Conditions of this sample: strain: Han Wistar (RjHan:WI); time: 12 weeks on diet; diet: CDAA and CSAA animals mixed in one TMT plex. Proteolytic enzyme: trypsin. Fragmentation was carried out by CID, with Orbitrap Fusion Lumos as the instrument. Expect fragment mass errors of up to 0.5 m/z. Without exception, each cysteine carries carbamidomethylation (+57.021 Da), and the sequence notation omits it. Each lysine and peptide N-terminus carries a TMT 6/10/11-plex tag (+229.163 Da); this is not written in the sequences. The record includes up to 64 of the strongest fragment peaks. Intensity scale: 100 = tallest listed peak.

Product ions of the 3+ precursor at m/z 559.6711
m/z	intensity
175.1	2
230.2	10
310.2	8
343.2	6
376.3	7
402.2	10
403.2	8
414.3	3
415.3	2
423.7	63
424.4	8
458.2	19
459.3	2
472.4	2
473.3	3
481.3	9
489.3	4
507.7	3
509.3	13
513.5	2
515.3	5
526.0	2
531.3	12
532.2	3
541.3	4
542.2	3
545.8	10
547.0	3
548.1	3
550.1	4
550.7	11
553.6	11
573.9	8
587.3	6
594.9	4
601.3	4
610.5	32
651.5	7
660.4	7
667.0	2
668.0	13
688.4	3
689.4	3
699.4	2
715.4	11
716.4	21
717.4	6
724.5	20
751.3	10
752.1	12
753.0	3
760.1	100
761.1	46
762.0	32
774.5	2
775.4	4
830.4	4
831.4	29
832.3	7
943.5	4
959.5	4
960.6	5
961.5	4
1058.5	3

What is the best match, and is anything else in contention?
LDEEDKLK [almost certain]

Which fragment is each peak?
343.2 -> b1, 376.3 -> y1, 423.7 -> y3^2, 458.2 -> b2, 459.3 -> b2+i, 481.3 -> y4^2, 489.3 -> y2, 545.8 -> y5^2, 553.6 -> precursor-H2O^3, 587.3 -> b3, 594.9 -> b6^2, 610.5 -> y6^2, 651.5 -> b7^2, 668.0 -> y7^2, 716.4 -> b4, 717.4 -> b4+i, 831.4 -> b5, 832.3 -> b5+i

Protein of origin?
Kynureninase (Kynu, P70712), residues 33 to 40.

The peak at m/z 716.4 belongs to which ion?
The peak at m/z 716.4 is the ion b4, which here means the first 4 residues (LDEE), charge 1+.

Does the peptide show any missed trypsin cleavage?
The chain stayed uncut after K6, which makes 1.